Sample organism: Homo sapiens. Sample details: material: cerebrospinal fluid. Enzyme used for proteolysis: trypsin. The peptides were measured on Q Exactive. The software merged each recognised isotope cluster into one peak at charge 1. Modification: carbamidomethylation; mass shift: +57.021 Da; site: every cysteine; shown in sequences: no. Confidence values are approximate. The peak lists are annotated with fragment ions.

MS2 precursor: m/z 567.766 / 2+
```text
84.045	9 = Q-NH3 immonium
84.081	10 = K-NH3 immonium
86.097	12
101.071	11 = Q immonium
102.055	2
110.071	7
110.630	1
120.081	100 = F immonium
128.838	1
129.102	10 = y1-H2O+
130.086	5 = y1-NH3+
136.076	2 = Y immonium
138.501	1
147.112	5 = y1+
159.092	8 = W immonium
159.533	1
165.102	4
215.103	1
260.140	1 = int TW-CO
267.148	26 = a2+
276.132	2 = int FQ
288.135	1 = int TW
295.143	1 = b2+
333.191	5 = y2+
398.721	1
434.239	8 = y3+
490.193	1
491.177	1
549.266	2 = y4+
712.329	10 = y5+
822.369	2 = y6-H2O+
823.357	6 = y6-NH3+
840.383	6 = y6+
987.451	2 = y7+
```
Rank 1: FFQYDTWK
Confidence: almost certain, 99%
Could also be: none
Modified residues: none | Molecular formula: C57H71N11O14 | Calculated mass: 1133.5182 Da | Explained intensity: 87% | Bond coverage: 7 of 7 | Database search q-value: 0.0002 | Protein match: Insulin-like growth factor 2 (IGF2, P01344) | Species: Homo sapiens | Precursor neutral mass: 1133.517 Da | Stretches of unproven order: none